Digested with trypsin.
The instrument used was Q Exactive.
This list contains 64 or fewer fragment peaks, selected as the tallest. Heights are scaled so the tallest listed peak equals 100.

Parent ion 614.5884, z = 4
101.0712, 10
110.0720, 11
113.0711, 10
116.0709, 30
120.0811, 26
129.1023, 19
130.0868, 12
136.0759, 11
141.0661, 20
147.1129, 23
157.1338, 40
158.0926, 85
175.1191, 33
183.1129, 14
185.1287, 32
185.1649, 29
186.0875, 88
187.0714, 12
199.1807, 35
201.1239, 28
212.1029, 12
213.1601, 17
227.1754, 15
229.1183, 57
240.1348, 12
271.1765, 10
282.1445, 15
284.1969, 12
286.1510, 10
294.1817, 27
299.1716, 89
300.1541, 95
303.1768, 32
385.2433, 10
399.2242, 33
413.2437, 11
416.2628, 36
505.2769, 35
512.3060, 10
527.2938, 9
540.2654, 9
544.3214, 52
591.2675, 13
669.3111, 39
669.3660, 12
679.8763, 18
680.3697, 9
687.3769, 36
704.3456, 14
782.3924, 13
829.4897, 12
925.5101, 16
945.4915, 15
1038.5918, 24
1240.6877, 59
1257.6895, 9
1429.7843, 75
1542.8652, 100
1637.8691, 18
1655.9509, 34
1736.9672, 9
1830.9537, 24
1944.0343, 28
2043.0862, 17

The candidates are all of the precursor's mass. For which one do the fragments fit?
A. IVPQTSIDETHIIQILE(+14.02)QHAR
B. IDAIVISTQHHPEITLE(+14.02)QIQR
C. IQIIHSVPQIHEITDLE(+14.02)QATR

(B)

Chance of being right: 90%
Assigned peaks: 101.0712: immonium Q | 110.0720: immonium H | 158.0926: y_1-NH3 | 175.1191: y_1 | 201.1239: a_2 | 229.1183: b_2 | 282.1445: b_3-H2O | 284.1969: internal AIV | 286.1510: y_2-NH3 | 300.1541: b_3 | 303.1768: y_2 | 385.2433: a_4 | 399.2242: internal DAIV | 413.2437: b_4 | 416.2628: y_3 | 512.3060: b_5 | 527.2938: y_4-NH3 | 544.3214: y_4 | 669.3660: y_5-H2O | 680.3697: y_11-H2O^2 | 687.3769: y_5 | 1240.6877: y_10 | 1637.8691: b_15-H2O | 1830.9537: y_15 | 1944.0343: y_16 | 2043.0862: y_17